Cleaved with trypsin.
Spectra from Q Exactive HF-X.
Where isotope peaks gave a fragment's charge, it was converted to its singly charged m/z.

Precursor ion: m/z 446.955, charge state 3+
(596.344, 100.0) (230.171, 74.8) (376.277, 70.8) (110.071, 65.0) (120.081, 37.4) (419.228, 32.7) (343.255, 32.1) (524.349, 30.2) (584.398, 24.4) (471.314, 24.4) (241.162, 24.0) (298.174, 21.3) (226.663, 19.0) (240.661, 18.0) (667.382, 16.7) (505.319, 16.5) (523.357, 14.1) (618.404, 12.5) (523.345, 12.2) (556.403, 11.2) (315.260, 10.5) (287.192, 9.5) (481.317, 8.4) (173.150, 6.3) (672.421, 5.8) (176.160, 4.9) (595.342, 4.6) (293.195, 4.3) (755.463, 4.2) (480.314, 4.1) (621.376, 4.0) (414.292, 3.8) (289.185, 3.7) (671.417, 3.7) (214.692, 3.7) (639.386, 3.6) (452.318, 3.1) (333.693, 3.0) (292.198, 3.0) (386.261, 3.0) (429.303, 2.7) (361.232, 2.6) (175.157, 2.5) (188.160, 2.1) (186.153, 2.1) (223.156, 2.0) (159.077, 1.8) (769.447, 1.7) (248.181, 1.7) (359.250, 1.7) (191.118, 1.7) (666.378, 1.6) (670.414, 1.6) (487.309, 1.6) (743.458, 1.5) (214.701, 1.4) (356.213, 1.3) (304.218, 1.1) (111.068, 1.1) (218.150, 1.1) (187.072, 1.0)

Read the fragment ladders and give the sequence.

In neutral form, the 3+ precursor at m/z 446.955 has a mass of 1337.843 Da.

Beginning at water plus a proton (19.018), read the y ions from the C-terminus:
y1 376.277: +357.259 = K(+229.16)
y2 505.319: +129.042 = E
y3 618.404: +113.085 = L/I
y4 755.463: +137.059 = H
Final y -> MH+: 583.39 = residues left unassigned

We read the b series from the N-terminus, starting from a proton (1.007):
b1 343.255: +342.248 = L/I with the terminal +229.16
b2 414.292: +71.037 = A
b3 471.314: +57.022 = G
b4 584.398: +113.084 = L/I

The match is (+229.16)-LAGLHLEK(+229.16) (calculated mass 1337.844 Da). These steps cannot tell L from I.

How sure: high, 99%
What each peak is: {"tag ion": 230.17, "y1": 376.28, "immonium H": 110.07, "b1": 343.26, "b4": 584.40, "b3": 471.31, "y2": 505.32, "y3": 618.40, "a4": 556.40, "a1": 315.26, "y4": 755.46, "b2": 414.29, "b5^2": 361.23, "y1-NH3": 359.25, "y2-H2O": 487.31}